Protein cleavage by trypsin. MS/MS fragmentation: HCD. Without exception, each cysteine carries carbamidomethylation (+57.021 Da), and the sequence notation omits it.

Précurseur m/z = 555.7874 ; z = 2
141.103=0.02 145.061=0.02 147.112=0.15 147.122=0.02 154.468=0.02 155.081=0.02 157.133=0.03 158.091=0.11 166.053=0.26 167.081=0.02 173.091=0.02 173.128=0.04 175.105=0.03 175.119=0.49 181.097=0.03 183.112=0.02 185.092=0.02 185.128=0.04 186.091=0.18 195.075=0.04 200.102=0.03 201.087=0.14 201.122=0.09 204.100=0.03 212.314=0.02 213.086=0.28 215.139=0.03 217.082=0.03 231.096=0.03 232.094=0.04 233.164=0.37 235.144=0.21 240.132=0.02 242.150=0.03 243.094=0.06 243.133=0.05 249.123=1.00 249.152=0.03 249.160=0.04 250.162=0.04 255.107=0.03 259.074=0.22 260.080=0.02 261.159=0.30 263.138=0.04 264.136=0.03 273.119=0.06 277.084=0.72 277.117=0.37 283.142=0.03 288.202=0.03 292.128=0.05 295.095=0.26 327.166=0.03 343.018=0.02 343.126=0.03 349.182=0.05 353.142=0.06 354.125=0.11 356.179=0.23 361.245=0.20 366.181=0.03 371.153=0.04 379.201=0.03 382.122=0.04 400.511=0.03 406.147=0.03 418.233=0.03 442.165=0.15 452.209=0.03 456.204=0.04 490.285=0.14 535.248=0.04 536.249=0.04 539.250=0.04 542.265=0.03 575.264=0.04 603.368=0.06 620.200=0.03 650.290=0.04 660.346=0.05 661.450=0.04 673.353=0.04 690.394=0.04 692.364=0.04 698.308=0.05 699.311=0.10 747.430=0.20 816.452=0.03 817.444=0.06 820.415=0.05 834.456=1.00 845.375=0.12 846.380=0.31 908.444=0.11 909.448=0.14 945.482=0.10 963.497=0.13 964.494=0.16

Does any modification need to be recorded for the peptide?
No, none.

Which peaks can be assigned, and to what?
y1	147.112
y3	361.245
y4	490.285
y5	603.368
y6	690.394
y7	747.430
y8	834.456
y9	963.497
b2	277.117
y8-H2O	816.452
y9-H2O	945.482
a2	249.123

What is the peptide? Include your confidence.
FESGSLETLK
Certainty: 0.99

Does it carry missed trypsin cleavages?
No, none.

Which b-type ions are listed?
b2.